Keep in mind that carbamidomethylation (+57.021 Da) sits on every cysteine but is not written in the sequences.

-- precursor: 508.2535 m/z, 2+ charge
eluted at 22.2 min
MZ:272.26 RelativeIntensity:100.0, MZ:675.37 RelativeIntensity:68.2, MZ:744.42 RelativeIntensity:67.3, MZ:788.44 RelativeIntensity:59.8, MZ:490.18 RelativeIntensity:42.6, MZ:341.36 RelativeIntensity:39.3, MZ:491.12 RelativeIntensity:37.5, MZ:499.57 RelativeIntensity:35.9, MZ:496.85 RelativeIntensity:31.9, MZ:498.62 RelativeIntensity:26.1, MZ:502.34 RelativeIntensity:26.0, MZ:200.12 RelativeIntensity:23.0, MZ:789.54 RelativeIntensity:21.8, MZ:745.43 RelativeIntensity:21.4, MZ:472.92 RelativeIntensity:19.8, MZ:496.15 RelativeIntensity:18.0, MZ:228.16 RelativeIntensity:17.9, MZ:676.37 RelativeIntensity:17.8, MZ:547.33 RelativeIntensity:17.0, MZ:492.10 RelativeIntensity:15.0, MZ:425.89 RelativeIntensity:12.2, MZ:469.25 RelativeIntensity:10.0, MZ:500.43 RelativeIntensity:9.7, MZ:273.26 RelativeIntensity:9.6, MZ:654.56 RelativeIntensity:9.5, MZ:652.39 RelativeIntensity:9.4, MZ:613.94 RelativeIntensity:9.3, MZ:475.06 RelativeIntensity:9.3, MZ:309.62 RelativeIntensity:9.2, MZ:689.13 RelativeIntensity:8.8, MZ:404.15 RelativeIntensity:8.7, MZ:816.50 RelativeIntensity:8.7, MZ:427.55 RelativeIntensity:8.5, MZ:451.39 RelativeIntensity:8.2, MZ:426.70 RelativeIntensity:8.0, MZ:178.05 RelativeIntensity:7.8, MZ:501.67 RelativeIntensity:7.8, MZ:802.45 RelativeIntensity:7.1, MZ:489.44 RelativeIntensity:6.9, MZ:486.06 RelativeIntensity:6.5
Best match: NLIQCDPR [99%]
Monoisotopic mass: 1014.4917 Da
Precursor error: +0.8 ppm
Protein match: Alpha-tectorin (Tecta, O08523)
Taxon: Mus musculus
Measured neutral mass: 1014.492 Da
Residues the ladder does not order: N1-L2, C5-D6, P7-R8
Annotated peaks:
a2: 200.12
b2: 228.16
y2: 272.26
b3: 341.36
y7 2+ or b4-H2O: 451.39
b4: 469.25
p-H2O 2+: 499.57
y4: 547.33
y5: 675.37
y5 isotope: 676.37
b6: 744.42
b6 isotope: 745.43
y6: 788.44
y6 isotope: 789.54

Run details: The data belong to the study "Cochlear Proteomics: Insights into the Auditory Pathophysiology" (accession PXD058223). Sample from Mus musculus. Conditions of this sample: strain: BALB/c; material: cochlea. Protease for the digest: trypsin. Instrument: LTQ Orbitrap Velos; fragmentation: CID. Fragment tolerance: 0.5 m/z.